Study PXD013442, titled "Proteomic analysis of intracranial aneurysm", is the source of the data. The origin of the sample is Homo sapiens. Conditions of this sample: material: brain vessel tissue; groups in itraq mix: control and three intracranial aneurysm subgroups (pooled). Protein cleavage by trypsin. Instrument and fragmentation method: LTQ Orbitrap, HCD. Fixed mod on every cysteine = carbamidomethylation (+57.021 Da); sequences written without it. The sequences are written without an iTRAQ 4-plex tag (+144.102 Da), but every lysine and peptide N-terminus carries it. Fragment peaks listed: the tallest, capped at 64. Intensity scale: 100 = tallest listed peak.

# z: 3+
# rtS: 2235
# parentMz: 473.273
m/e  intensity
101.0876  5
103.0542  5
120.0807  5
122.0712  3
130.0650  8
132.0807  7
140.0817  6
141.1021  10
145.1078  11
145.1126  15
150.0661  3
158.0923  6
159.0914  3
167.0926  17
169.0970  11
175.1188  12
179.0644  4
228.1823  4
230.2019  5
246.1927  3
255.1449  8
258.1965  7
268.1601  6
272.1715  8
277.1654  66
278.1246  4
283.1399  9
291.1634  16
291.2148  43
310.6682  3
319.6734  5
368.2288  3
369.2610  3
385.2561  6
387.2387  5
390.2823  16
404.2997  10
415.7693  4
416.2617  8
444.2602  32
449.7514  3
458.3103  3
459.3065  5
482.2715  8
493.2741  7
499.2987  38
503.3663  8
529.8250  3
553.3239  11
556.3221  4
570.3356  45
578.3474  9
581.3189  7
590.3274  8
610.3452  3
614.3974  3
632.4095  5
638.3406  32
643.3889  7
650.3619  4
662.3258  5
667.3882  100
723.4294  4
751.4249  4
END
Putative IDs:
  LEGHGLPANLPR	99%
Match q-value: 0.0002; Source protein: EH domain-containing protein 2 (EHD2, Q9NZN4); Position in protein: 517-528; Protein's organism: Homo sapiens; Neutral mass: 1416.797 Da; Residues the ladder does not order: none
Explained peaks:
175.1188: y(1)
272.1715: y(2)
385.2561: y(3)
499.2987: y(4)
570.3356: y(5)
667.3882: y(6)
258.1965: b(1)
387.2387: b(2)
444.2602: b(3)
581.3189: b(4)
291.1634: b(4) 2+
638.3406: b(5)
319.6734: b(5) 2+
751.4249: b(6)
158.0923: y(1)-NH3
255.1449: y(2)-NH3
368.2288: y(3)-NH3
482.2715: y(4)-NH3
650.3619: y(6)-NH3
310.6682: b(5)-H2O 2+
230.2019: a(1)
416.2617: a(3)
553.3239: a(4)
610.3452: a(5)
723.4294: a(6)
141.1021: internal PA-CO
169.0970: internal PA
283.1399: internal PAN